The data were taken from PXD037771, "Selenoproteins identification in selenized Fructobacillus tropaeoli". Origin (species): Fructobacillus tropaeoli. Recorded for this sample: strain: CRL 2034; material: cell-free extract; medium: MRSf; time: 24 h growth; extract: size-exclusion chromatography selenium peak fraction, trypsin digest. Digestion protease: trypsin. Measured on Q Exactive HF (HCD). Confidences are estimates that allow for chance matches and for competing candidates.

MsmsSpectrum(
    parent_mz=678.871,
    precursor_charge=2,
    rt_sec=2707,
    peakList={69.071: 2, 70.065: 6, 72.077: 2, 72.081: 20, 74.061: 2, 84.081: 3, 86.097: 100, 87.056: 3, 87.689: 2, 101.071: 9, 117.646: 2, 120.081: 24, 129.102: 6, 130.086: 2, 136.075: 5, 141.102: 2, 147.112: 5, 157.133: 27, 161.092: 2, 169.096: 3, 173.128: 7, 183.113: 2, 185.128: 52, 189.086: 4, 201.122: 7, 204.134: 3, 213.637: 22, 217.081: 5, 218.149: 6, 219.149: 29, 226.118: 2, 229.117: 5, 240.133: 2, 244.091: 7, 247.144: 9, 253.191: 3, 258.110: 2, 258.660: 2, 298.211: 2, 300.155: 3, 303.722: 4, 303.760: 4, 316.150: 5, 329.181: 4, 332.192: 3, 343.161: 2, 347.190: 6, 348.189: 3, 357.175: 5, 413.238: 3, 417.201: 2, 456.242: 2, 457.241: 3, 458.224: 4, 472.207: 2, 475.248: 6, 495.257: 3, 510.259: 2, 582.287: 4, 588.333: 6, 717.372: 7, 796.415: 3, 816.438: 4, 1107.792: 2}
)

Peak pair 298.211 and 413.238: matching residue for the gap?
The spacing comes out at 115.027. That corresponds to aspartate (D), residue mass 115.027.

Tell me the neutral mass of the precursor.
Multiplying (m/z − 1.00728) by 2 gives a neutral mass of 1355.727 Da.

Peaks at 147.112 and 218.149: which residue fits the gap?
With a residue mass of 71.037, alanine (A) matches the gap of 71.037.

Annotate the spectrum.
72.081 imm(V) | 84.081 imm(K-NH3) | 86.097 imm(L/I) | 101.071 imm(Q) | 129.102 y1-H2O | 130.086 y1-NH3 | 147.112 y1 | 157.133 a2 | 185.128 b2 | 201.122 y2-NH3 | 218.149 y2 | 229.117 LD internal | 244.091 DQ internal | 298.211 b3 | 300.155 ALD internal | 329.181 y3-H2O | 343.161 DQV internal | 347.190 y3 | 357.175 LDQ internal | 413.238 b4 | 456.242 LDQV internal | 457.241 y4-H2O | 458.224 y4-NH3 | 475.248 y4 | 588.333 y5 | 717.372 y6 | 816.438 y7

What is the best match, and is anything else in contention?
IALDQVEIQEAK
Conf.: confident

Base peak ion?
Peak m/z 86.097 -> imm(L/I): the immonium ion of leucine or isoleucine.

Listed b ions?
b2, b3 and b4.

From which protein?
Large ribosomal subunit assembly factor BipA (bipA, A0A3F3H0F6), residues 265 to 276.